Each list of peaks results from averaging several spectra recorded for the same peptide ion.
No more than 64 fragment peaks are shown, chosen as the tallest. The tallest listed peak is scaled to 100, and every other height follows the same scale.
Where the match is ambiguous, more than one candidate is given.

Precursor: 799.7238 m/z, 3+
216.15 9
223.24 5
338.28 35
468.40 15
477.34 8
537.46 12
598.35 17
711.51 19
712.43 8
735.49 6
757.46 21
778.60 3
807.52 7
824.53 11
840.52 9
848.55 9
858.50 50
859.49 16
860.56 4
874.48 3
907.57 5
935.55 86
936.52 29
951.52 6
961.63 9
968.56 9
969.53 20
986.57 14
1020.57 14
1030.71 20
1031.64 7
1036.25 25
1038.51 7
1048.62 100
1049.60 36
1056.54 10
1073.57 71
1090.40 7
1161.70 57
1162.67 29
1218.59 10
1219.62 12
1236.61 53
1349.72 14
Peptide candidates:
- SLHPEIEELLYSQTENTEHK, 90%
PTMs: none
Molecular formula: C104H161N27O38
Monoisotopic mass: 2396.1496 Da
Intensity explained: 82%
Backbone bonds with an ion: 8 of 19
Protein: Sucrose synthase 2 (SUS1, P49036)
Protein's organism: Zea mays
Fragment assignments:
* 338.28 = b3
* 468.40 = b8²⁺
* 537.46 = y9²⁺
* 757.46 = y6
* 778.60 = a7
* 840.52 = y7-H2O
* 858.50 = y7
* 859.49 = y7 isotope
* 907.57 = a8
* 935.55 = b8
* 936.52 = b8 isotope
* 968.56 = y8-H2O
* 969.53 = y8-NH3
* 986.57 = y8
* 1020.57 = a9
* 1030.71 = y17²⁺
* 1048.62 = b9
* 1049.60 = b9 isotope
* 1056.54 = y9-NH3
* 1073.57 = y9
* 1161.70 = b10
* 1162.67 = b10 isotope
* 1218.59 = y10-H2O
* 1219.62 = y10-NH3
* 1236.61 = y10
* 1349.72 = y11

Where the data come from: Sample from Zea mays. Fragmentation was done with HCD. Fragment m/z values are accurate only to about 0.5.